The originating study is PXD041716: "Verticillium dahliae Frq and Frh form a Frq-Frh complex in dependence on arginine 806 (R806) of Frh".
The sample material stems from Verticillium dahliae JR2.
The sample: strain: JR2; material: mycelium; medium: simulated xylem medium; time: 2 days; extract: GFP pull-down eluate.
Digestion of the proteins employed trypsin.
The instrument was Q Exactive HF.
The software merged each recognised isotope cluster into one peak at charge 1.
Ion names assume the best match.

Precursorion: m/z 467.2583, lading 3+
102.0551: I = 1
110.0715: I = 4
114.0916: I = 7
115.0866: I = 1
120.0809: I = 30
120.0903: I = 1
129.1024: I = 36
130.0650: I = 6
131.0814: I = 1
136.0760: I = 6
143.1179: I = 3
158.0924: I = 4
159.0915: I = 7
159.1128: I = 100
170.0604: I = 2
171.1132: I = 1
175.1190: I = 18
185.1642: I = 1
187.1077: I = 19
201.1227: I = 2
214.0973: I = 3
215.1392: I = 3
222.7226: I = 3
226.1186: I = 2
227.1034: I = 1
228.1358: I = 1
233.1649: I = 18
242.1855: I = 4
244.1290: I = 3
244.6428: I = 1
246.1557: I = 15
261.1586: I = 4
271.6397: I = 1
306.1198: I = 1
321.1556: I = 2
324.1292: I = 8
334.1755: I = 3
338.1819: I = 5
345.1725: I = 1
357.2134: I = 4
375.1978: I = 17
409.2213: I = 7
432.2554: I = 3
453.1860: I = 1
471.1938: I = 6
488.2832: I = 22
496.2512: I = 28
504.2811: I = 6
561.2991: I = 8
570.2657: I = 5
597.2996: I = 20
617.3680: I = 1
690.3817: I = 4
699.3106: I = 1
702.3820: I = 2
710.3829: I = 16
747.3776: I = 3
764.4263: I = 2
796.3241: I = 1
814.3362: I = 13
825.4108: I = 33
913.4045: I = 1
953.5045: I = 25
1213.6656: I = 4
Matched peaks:
175.1190: y_1+
338.1819: y_2+
409.2213: y_3+
496.2512: y_4+
597.2996: y_5+
710.3829: y_6+
825.4108: y_7+
953.5045: y_8+
1213.6656: y_10+
187.1077: b_2+
334.1755: b_3+
690.3817: b_6+
158.0924: y_1-NH3+
321.1556: y_2-NH3+
159.1128: a_2+
215.1392: internal IT
233.1649: internal FL-CO
242.1855: internal LK
244.1290: internal KD
261.1586: internal FL
357.2134: internal LKD
504.2811: internal FLKD
120.0809: immonium F
136.0760: immonium Y
Rank 1: SVFLKDITSAYR (prob. 99%)
PTMs: none
Calculated mass: 1398.7507 Da
Precursor mass error: +1.7 ppm
Cleavages seen: 10 of 11